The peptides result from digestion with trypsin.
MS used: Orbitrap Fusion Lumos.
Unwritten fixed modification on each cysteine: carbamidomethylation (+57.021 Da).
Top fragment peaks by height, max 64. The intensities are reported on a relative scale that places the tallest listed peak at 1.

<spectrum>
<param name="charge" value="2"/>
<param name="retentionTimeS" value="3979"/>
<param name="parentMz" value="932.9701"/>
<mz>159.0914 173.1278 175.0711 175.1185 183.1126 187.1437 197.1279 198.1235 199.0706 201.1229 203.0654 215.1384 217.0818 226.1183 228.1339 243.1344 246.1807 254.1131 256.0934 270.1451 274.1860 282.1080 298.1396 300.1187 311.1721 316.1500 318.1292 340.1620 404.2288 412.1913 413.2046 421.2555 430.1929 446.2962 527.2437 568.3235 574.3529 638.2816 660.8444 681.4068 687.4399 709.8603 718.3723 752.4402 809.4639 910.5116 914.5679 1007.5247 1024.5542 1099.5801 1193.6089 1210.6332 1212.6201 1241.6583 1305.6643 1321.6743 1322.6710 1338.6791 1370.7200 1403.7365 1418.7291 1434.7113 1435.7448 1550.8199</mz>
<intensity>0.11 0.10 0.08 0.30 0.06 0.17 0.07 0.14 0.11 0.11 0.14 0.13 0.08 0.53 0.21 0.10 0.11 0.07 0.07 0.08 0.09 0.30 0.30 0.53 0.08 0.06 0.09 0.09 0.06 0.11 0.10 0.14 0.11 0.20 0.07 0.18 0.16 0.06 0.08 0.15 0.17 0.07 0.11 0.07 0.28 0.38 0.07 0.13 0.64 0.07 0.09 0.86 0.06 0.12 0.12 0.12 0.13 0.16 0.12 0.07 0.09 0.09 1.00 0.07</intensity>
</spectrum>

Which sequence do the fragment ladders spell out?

The precursor appears at m/z 932.9701 with charge 2+; its neutral mass is 1863.926 Da.

y series, reading in from the C-terminus, initial value water plus a proton (19.018):
y1 175.1185: +156.1007 = R
y2 274.1860: +99.0675 = V
y3 421.2555: +147.0695 = F
y4 568.3235: +147.0680 = F
y5 681.4068: +113.0833 = L/I
y6 752.4402: +71.0334 = A
y7 809.4639: +57.0237 = G
y8 910.5116: +101.0477 = T
y9 1024.5542: +114.0426 = N
y10 1210.6332: +186.0790 = W
y11 1338.6791: +128.0459 = Q
y12 1435.7448: +97.0657 = P
Delta (MH+ - last y): 429.19 = a gap, left open

From a start of one proton (1.007), the b ions read from the N-terminal end:
b2 203.0654: +202.0581 = tentatively A + M, or D + S, order unknown
b3 316.1500: +113.0846 = L/I
b4 430.1929: +114.0429 = N
b5 527.2437: +97.0508 = P

Reading, N- to C-terminus: {202.0581}LNPQWNTGALFFVR (unresolved stretches are given as masses). L = Leu or Ile.

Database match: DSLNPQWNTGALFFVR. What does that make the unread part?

The gap of 202.0581 is DS, calculated 202.059.
The peptide's calculated mass is 1863.927 Da.

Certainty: secure, 99%
Explained peaks:
- immonium W, 159.0914
- int(SL-28), 173.1278
- a2, 175.0711
- y1, 175.1185
- int(SL-18), 183.1126
- int(PQ-28), 198.1235
- int(SL), 201.1229
- b2, 203.0654
- int(PQ), 226.1183
- int(LN), 228.1339
- y2, 274.1860
- b3-18, 298.1396
- b3, 316.1500
- int(NPQ), 340.1620
- y3-17, 404.2288
- y3, 421.2555
- b4, 430.1929
- b5, 527.2437
- y4, 568.3235
- b6-17, 638.2816
- y11-18^2, 660.8444
- y5, 681.4068
- y12-17^2, 709.8603
- y12^2, 718.3723
- y6, 752.4402
- y7, 809.4639
- y8, 910.5116
- y9-17, 1007.5247
- y9, 1024.5542
- y10-17, 1193.6089
- y10, 1210.6332
- y11-17, 1321.6743
- y11-17 iso1, 1322.6710
- y11, 1338.6791
- y12-17, 1418.7291
- y12, 1435.7448